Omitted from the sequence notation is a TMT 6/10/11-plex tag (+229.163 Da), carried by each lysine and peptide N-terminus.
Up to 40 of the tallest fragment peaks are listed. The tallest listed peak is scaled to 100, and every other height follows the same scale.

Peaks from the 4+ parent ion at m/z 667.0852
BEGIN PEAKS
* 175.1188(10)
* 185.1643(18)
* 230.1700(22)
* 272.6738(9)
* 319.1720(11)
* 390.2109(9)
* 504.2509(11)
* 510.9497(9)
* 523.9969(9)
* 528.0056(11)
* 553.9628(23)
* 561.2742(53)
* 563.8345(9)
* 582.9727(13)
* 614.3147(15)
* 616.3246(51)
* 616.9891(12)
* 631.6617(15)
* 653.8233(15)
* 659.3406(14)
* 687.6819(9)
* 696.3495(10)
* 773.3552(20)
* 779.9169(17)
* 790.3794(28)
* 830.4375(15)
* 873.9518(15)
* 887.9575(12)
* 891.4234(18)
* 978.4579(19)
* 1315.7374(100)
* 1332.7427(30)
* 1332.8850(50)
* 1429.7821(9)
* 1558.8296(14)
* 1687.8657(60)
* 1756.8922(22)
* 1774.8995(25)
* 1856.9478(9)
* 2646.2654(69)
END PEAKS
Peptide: RDDLGKGDNEESTQTGNAGSR - 99%
Monoisotopic mass: 2664.3105 Da
Bonds covered: 12 of 20
Observed mass: 2664.312 Da
Ions assigned: 175.1188 is y1, 319.1720 is y3, 390.2109 is y4, 504.2509 is y5, 561.2742 is y6, 790.3794 is y8, 891.4234 is y9, 978.4579 is y10, 616.3246 is b3, 1315.7374 is b8, 1429.7821 is b9, 1558.8296 is b10, 779.9169 is b10^2, 1687.8657 is b11, 1774.8995 is b12, 887.9575 is b12^2, 773.3552 is y8-17, 563.8345 is b6-17^2, 1756.8922 is b12-18, 230.1700 is tag ion

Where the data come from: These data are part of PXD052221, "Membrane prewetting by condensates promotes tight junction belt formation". The origin of the sample is Canis lupus familiaris. Sample details: strain: MDCK-II. Peptides were generated by digestion with trypsin. Run on Orbitrap Fusion Lumos.